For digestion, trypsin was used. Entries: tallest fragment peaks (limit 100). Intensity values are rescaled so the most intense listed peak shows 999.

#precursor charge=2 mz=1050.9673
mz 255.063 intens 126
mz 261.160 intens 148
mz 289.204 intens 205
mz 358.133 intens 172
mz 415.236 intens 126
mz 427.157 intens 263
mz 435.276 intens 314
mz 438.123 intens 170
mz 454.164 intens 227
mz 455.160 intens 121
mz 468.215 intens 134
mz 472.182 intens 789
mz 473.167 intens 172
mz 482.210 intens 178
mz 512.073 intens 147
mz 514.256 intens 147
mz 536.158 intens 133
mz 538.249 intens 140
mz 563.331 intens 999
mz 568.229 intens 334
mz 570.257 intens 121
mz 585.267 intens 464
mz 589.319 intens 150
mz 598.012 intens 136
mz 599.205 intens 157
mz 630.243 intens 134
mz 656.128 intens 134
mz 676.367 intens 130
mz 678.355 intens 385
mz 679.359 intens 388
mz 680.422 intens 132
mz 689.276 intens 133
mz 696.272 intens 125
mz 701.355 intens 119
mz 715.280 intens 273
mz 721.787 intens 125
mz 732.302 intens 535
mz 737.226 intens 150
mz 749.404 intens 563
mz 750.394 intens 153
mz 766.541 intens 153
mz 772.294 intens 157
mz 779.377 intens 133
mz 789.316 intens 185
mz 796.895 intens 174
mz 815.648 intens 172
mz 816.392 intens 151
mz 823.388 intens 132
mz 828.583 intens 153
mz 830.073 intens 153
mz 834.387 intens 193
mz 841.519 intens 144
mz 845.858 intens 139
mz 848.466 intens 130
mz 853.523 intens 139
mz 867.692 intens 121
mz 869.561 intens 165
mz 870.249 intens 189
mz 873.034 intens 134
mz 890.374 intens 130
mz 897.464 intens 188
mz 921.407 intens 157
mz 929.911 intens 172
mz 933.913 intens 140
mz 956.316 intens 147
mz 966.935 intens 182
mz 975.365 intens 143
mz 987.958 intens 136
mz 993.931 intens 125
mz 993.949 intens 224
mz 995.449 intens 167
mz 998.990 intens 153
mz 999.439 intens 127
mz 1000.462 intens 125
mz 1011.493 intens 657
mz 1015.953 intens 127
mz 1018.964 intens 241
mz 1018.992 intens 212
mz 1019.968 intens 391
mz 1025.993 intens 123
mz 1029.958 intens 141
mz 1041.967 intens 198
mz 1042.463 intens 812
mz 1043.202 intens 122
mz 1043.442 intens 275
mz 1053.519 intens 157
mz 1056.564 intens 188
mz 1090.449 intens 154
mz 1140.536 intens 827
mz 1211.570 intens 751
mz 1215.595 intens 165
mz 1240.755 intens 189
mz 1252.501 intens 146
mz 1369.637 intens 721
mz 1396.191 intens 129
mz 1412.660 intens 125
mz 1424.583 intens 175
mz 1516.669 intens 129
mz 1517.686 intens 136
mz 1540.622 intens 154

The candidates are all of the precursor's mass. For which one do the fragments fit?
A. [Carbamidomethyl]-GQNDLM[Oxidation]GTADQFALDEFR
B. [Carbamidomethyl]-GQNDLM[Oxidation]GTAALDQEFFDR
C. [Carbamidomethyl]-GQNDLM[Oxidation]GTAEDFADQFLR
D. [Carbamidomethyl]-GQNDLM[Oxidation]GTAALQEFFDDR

C. Number of matched b and y ions: 12 for A, 11 for B, 17 for C and 11 for D.

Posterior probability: 85%
Marked peaks: y3 435.276 | y4 563.331 | y5 678.355 | y6 749.404 | y8 1011.493 | y9 1140.536 | y10 1211.570 | y12 1369.637 | y13 1516.669 | y16^2+ 929.911 | y17^2+ 993.949 | b4 472.182 | b5 585.267 | b6 732.302 | b7 789.316 | b8 890.374 | b10 1090.449 | y16-17^2+ 921.407 | b4-18 454.164 | b4-17 455.160 | b5-17 568.229 | b6-17 715.280 | b7-17 772.294 | precursor-18^2+ 1041.967 | precursor-17^2+ 1042.463 | internal FL 261.160